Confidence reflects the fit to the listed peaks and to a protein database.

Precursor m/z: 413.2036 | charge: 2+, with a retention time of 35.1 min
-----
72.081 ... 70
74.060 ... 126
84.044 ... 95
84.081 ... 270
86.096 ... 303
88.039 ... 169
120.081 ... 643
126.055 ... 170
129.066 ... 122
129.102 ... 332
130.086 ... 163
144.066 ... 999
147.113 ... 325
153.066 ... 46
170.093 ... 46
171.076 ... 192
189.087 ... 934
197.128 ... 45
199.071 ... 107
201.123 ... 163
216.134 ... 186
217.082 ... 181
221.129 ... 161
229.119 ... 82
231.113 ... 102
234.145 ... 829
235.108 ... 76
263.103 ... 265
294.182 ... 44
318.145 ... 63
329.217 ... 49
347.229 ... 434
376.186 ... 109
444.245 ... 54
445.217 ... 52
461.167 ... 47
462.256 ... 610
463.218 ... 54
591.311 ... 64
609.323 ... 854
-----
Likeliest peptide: DTFDLSK
Conf.: 0.99
Also possible: none close
PTMs: none
Chemical formula: C36H56N8O14
Monoisotopic mass: 824.3916 Da
Share of listed intensity explained: 77%
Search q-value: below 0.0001
Labelled peaks:
- imm T, 74.06
- imm K-NH3, 84.08
- imm L/I, 86.10
- a1, 88.04
- imm F, 120.08
- y1-H2O, 129.10
- y1-NH3, 130.09
- y1, 147.11
- a2, 189.09
- b2-H2O, 199.07
- internal-LS, 201.12
- y2-H2O, 216.13
- b2, 217.08
- internal-DL, 229.12
- y2, 234.15
- internal-FD-CO, 235.11
- internal-FD, 263.10
- y3-H2O, 329.22
- y3, 347.23
- internal-FDL, 376.19
- y4-H2O, 444.25
- b4-H2O, 461.17
- y4, 462.26
- internal-FDLS, 463.22
- y5-H2O, 591.31
- y5, 609.32

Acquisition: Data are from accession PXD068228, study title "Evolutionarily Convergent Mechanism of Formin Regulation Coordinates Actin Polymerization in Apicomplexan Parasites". The sample derives from Toxoplasma gondii ME49. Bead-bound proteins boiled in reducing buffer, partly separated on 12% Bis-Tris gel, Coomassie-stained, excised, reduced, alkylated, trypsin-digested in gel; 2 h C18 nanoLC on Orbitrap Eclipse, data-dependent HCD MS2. For digestion, trypsin was used. Instrument: Orbitrap Eclipse.